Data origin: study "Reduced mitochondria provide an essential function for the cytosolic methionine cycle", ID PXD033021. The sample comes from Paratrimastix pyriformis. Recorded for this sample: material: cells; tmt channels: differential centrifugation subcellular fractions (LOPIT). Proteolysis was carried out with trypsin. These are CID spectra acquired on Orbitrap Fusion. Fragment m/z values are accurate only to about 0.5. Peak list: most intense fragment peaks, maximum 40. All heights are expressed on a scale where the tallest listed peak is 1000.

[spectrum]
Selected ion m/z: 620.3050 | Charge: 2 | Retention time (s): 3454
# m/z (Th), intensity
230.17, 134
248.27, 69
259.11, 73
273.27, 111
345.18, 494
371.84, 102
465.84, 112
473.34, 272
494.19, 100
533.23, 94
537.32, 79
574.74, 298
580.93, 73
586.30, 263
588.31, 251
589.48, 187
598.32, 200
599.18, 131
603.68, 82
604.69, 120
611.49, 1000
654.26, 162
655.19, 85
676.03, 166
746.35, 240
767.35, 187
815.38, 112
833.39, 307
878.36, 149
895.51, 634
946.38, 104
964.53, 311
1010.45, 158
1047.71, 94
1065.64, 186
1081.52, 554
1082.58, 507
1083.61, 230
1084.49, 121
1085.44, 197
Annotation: 259.11 [y2-NH3]; 345.18 [b1]; 473.34 [b2]; 494.19 [y4]; 586.30 [b3]; 611.49 [parent-H2O++]; 654.26 [y5]; 655.19 [y5 13C]; 746.35 [b4]; 767.35 [y6]; 815.38 [b5-H2O]; 833.39 [b5]; 878.36 [y7-NH3]; 895.51 [y7]; 946.38 [b6-H2O]; 964.53 [b6]
Peptide: [TMT6plex]-DQLC[Carbamidomethyl]SMTR (confidence 99%)
PTMs: a TMT 6/10/11-plex tag on the N-terminus and carbamidomethylation on C4
Monoisotopic mass: 1238.5950 Da
Share of listed intensity explained: 51%
Bond coverage: 6 of 7
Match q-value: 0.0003
Source protein: Hypoxia up-regulated protein 1 (PAPYR_1674, A0ABQ8UYX5)
Residues: 616-623
Taxon: Paratrimastix pyriformis
Observed mass: 1238.595 Da
Order not shown by the fragments: T7-R8